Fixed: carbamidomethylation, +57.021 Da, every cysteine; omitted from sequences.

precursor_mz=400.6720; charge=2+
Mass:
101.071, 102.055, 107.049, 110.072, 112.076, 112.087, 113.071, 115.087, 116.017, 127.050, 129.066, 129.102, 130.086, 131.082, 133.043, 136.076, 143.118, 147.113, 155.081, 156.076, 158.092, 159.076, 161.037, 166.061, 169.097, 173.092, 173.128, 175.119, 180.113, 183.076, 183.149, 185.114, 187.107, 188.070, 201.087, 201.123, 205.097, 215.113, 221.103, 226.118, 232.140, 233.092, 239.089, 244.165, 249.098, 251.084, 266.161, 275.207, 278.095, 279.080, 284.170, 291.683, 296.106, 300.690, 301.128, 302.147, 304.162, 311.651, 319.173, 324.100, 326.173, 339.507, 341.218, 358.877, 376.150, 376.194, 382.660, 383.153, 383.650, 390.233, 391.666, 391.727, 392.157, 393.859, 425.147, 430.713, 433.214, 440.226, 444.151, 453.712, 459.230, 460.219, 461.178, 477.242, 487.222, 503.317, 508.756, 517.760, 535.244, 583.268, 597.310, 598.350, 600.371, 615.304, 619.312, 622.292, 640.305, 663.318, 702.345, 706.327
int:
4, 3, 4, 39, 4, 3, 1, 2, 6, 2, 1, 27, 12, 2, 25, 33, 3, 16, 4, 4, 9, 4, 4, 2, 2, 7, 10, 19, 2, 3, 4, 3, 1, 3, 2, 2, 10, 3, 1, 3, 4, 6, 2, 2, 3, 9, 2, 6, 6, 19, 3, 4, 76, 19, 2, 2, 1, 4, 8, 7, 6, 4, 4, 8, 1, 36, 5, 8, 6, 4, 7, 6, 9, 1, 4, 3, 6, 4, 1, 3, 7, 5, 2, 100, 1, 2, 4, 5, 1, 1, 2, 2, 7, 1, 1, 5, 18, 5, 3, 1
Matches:
1) CYTGSGR 0.99
Mods: only the fixed ones; Elemental formula: C31H49N11O12S; Theoretical neutral mass: 799.3283 Da; Mass error: +1.4 ppm; Matched intensity: 50%; Cleavages seen: 6 of 6; Protein's organism: Homo sapiens; Order taken from the database: none
What each peak is:
mz,ion
175.119,y1
232.140,y2
319.173,y3
376.194,y4
477.242,y5
640.305,y6
324.100,b2
425.147,b3
158.092,y1-17
215.113,y2-17
302.147,y3-17
459.230,y5-18
460.219,y5-17
622.292,y6-18
311.651,y6-18^2
133.043,a1
296.106,a2
391.666,precursor-18^2
392.157,precursor-17^2
131.082,internal-TG-28
159.076,internal-TG
112.087,Imm-R-17
136.076,Imm-Y

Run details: The sample was prepared from Homo sapiens. Digestion enzyme: trypsin. Peptides were fragmented with HCD.